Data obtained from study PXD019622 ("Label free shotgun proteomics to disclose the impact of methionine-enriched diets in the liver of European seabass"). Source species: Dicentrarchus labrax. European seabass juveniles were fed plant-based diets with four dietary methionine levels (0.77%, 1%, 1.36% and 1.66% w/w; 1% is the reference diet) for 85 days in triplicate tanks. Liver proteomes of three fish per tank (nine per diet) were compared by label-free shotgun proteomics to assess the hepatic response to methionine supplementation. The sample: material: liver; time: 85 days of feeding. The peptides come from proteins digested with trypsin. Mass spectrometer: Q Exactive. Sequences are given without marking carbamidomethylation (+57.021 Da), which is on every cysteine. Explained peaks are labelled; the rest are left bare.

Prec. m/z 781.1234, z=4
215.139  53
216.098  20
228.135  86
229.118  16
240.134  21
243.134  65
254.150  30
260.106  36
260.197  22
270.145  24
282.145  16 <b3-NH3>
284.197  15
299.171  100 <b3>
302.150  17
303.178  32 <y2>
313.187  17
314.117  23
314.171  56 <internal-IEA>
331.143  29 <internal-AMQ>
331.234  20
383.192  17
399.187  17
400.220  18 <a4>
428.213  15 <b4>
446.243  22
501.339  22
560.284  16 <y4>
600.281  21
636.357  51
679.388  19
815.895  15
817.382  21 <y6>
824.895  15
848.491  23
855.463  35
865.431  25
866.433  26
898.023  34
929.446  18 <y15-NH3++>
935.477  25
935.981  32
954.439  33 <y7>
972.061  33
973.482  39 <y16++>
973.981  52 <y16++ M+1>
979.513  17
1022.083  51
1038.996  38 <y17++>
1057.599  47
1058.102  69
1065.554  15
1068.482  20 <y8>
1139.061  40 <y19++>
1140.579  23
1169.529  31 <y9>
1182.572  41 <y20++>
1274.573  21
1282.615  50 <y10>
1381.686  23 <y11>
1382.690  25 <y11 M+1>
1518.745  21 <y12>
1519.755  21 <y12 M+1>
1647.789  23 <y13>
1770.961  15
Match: GQIEAMQSSIMAQVEHVLTNHQEQEQR
Reliability: 0.99
PTMs: none; Elemental formula: C128H209N41O46S2; Calculated monoisotopic mass: 3120.4717 Da; Intensity explained: 40%; Bonds covered: 16 of 26; Species: Dicentrarchus labrax; Order not shown by the fragments: G1-I3, A5-Q7, S9-I10, A12-V14, Q22-E23, Q24-E25, Q26-R27